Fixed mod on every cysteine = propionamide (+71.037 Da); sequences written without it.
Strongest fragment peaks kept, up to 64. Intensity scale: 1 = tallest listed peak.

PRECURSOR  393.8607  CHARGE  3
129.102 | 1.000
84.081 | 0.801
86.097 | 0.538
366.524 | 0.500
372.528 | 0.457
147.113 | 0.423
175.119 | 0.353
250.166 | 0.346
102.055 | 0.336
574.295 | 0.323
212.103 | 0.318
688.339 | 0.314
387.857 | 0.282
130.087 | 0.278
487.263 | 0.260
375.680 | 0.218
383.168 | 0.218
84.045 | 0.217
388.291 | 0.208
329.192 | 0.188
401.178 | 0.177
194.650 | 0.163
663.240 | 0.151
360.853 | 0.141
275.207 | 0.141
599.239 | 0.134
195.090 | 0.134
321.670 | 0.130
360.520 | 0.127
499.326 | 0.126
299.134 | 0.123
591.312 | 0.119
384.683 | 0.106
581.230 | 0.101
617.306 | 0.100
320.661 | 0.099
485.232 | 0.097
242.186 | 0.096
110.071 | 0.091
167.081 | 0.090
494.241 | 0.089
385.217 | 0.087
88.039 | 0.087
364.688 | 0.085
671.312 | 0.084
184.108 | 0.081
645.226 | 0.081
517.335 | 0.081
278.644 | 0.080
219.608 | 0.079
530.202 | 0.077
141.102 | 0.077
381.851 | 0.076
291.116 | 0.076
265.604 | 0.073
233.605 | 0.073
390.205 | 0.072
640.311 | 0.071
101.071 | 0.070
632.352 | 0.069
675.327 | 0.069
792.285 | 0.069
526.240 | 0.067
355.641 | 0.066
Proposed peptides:
1) ERDM[+15.9949]DELKK (confidence 0.99)
PTMs: oxidation on M4
Elemental formula: C47H82N14O19S
Calculated monoisotopic mass: 1178.5601 Da
Precursor error: +0.1 ppm
Share of listed intensity explained: 55%
Cleavages seen: 5 of 8
Annotated peaks:
84.05  Imm-E-H2O
84.08  Imm-K-NH3
86.10  Imm-L/I
88.04  Imm-D
102.06  a1
129.10  y1-H2O
130.09  y1-NH3
147.11  y1
194.65  y3++
250.17  y4-H2O++
265.60  b4-H2O++
275.21  y2
372.53  p-CH4SO+++
383.17  b3-H2O
387.86  p-H2O+++
388.29  y3
390.21  y6++
401.18  b3
499.33  y4-H2O
517.34  y4
530.20  b4-H2O
599.24  b5-CH4SO
645.23  b5-H2O
663.24  b5
792.29  b6

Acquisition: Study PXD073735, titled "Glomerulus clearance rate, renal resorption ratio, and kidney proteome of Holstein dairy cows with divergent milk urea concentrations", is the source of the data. Species sampled: Bos taurus. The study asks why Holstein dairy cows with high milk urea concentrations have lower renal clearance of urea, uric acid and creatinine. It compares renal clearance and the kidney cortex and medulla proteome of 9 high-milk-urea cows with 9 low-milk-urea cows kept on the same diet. Recorded for this sample: strain: German Holstein; material: kidney cortex and medulla; medium: total mixed ration, 15% crude protein. The digest was prepared with trypsin. Measured on Q Exactive HF.